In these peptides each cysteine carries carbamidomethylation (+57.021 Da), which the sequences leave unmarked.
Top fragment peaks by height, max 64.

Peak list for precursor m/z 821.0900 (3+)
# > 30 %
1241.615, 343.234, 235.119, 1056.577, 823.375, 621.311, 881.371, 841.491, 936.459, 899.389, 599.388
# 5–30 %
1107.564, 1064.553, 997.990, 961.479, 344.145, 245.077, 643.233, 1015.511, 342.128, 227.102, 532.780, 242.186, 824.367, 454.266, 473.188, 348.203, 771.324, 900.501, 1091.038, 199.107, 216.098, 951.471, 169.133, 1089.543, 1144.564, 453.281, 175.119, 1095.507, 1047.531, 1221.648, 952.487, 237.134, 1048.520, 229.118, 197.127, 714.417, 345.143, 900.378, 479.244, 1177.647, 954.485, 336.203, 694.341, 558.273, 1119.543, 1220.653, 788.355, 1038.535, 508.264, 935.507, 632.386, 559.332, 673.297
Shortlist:
  (+43.01)-IKPHLMSQELPEDWDKQPVK (90%)
Mods: carbamylation on the N-terminus | Elemental formula: C110H173N29O33S | Precursor error: +0.4 ppm | Explained intensity: 37% | Protein match: Protein disulfide-isomerase (P4HB, P07237) | Taxon: Homo sapiens
Peak identities: int. PED (342.128) | y3 (343.234) | int. SQE (345.143) | int. PHL (348.203) | y4-18 (453.281) | y4-17 (454.266) | int. PHLM (479.244) | y8^2 (508.264) | y5 (599.388) | y10^2 (621.311) | b5 (632.386) | int. PEDWD (643.233) | y6 (714.417) | y7 (900.501) | y8 (1015.511) | b9-18 (1089.543) | b9 (1107.564) | y9 (1144.564) | b10 (1220.653) | b10 isotope (1221.648) | y10 (1241.615)

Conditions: Sampled organism(s): Homo sapiens. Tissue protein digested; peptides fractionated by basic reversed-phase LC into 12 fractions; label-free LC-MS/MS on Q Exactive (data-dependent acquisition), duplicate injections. The sample: material: lung tissue; clinical group: lung squamous cell carcinoma tumor; method: label-free LC-MS/MS, Q Exactive, basic reversed-phase fractionation; fraction: bRPLC fraction 07. The sample was digested using trypsin. MS2 fragmentation method: HCD.